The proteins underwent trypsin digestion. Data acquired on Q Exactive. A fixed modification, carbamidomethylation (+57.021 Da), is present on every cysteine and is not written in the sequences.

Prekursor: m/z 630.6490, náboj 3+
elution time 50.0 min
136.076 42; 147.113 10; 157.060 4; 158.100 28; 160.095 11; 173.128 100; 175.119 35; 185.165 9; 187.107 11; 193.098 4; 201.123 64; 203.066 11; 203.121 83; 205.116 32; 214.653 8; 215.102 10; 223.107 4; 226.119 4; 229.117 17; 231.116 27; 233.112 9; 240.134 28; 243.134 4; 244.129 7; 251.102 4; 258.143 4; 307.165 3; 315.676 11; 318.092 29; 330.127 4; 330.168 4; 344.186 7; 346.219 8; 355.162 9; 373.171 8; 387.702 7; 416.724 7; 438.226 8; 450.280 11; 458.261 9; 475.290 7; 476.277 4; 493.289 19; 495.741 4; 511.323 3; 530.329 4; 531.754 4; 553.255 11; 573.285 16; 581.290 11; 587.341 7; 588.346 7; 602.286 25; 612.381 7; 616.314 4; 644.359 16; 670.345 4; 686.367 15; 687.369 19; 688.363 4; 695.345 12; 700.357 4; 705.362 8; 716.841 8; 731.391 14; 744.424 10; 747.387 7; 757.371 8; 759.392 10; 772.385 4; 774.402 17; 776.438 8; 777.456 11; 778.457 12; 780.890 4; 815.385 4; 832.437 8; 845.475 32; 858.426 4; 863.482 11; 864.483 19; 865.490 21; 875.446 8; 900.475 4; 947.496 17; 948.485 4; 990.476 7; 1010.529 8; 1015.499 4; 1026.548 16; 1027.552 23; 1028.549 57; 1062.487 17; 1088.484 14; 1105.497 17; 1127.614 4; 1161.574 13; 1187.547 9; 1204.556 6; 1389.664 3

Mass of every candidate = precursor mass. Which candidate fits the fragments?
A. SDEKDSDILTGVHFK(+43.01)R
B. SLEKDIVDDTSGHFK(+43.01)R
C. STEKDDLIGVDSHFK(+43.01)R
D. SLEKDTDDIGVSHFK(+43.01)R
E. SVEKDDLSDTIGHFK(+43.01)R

Choice B, SLEKDIVDDTSGHFK(+43.01)R. Count the b and y ions that match: 6 for A, 26 for B, 5 for C, 11 for D and 9 for E.

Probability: 90%
Marked peaks: 173.13 a2 | 175.12 y1 | 201.12 b2 | 307.17 y4-NH3++ | 315.68 y4++ | 330.13 internal-VDD | 330.17 b3 | 344.19 y5++ | 346.22 y2 | 355.16 internal-EKD-H2O | 373.17 internal-EKD | 387.70 y6++ | 438.23 y7++ | 458.26 b4 | 493.29 y3 | 495.74 y8++ | 553.26 y9++ | 573.29 b5 | 602.29 b11++ | 670.35 y5-NH3 | 686.37 b6 | 687.37 y5 | 716.84 y12++ | 757.37 y6-NH3 | 772.39 y13-NH3++ | 774.40 y6 | 780.89 y13++ | 858.43 b15++ | 875.45 y7 | 900.48 b8 | 990.48 y8 | 1015.50 b9 | 1088.48 y9-NH3 | 1105.50 y9 | 1187.55 y10-NH3 | 1204.56 y10